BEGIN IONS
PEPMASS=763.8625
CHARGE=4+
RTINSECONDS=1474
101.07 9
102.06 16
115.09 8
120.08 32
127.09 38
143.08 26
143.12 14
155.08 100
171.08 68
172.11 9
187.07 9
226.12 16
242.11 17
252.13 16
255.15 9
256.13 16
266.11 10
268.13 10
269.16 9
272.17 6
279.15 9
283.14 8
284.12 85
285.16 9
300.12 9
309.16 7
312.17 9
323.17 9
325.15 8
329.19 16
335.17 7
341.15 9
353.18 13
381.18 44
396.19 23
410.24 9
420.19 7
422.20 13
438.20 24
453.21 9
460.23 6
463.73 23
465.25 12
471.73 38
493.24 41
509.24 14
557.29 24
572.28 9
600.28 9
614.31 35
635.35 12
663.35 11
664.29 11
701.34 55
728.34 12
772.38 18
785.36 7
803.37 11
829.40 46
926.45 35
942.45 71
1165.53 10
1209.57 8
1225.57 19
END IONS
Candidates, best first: no peptide assigned

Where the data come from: The sample is from Homo sapiens. Experimental condition: material: Achilles tendon; extract: fascicle (laser capture). Digested with trypsin. The instrument used was Q Exactive.